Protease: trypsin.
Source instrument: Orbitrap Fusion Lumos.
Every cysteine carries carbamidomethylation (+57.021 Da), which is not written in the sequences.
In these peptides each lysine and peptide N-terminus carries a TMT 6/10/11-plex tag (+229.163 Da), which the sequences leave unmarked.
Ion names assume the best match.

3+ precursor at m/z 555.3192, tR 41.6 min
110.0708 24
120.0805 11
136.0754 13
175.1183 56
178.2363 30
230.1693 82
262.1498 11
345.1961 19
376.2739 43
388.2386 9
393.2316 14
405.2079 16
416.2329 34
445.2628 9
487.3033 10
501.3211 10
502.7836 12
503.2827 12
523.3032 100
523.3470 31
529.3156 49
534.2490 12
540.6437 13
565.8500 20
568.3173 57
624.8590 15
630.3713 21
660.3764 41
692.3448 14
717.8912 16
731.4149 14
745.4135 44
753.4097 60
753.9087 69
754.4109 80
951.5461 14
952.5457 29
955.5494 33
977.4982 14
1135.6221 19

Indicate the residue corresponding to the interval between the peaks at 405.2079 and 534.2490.
The residue mass of glutamate (E) is 129.0426, which matches the gap of 129.0411.

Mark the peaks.
y1 +R (175.1183), y3 +TE (405.2079), y4 +E (534.2490), y7 +PFK (1135.6221), y7++ (568.3173), y8++ +I (624.8590), y9++ +A (660.3764), b1 +D (345.1961), b2 +A (416.2329), b3 +I (529.3156), b6++ +PFK (565.8500), b7++ +E (630.3713), b9++ +TE (745.4135), a2 (388.2386), a3 (501.3211), imm F (120.0805), intact tag (230.1693)

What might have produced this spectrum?
DAIPFKETER (confidence 99%)

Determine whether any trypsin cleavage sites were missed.
1: after K6.

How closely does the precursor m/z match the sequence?
theoretical_mz=555.3188; error=+0.7 ppm.